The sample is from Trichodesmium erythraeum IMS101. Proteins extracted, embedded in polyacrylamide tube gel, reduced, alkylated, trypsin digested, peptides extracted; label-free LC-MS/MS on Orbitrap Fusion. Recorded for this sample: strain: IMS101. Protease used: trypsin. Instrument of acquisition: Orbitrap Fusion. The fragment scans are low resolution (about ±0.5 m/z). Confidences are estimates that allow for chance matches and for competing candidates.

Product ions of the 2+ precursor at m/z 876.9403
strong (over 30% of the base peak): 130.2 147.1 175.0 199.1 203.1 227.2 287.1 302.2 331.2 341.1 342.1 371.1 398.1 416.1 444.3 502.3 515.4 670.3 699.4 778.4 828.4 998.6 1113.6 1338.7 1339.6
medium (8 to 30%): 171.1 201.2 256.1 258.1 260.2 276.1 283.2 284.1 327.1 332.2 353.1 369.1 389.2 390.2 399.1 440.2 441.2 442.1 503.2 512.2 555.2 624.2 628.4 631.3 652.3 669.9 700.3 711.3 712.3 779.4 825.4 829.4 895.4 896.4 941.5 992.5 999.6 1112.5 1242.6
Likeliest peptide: MAVTDDQTLFELLEK - almost certain, 99%
Mass error: +0.5 ppm; From protein: 3-dehydroquinate synthase (Tery_2977, Q110D9); Residues: 244-258; Protein's organism: Trichodesmium erythraeum; Neutral mass: 1751.866 Da
Peaks accounted for: 147.1 [y1] | 175.0 [a2] | 203.1 [b2] | 258.1 [y2-H2O] | 276.1 [y2] | 284.1 [b3-H2O] | 302.2 [b3] | 389.2 [y3] | 502.3 [y4] | 631.3 [y5] | 778.4 [y6] | 779.4 [y6 M+1] | 992.5 [y8]